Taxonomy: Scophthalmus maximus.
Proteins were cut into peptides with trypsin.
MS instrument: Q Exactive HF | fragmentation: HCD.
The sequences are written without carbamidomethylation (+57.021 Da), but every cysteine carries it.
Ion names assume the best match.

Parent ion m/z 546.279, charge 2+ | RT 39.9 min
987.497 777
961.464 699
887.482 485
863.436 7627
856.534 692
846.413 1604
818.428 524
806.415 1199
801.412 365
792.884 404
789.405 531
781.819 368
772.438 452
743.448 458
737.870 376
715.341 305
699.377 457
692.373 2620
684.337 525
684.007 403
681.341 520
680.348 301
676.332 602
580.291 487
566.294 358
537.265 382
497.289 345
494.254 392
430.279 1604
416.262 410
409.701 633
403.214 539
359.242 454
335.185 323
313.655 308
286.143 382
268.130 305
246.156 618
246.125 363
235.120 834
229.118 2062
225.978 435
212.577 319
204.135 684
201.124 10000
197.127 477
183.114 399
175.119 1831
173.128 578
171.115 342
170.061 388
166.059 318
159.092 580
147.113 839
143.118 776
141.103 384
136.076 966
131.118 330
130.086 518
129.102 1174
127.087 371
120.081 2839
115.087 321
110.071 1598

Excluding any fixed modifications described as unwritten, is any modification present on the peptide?
Negative.

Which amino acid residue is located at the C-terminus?
Arginine (R)

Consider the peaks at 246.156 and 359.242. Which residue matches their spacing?
The peaks are 113.086 apart, matching leucine or isoleucine (L/I) with residue mass 113.084.

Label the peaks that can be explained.
mz,ion
175.119,y1 +R
246.156,y2 +A
359.242,y3 +I
430.279,y4 +A
692.373,y6 +FD
806.415,y7 +N
863.436,y8 +G
229.118,b2 +DL
286.143,b3 +G
268.130,b3-H2O
201.124,a2
537.265,parent-H2O++
143.118,internal LG-CO
171.115,internal LG
120.081,Imm-F

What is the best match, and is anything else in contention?
DLGNFDAIAR
Assignment confidence: firm, 99%

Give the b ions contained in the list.
b2 and b3.

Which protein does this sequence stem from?
3-hydroxyacyl-CoA dehydrogenase type-2 (F2P81_011301, A0A6A4STG5), residues 387 to 396 (other genes whose proteins hold it: 2).

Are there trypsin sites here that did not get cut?
The peptide contains none.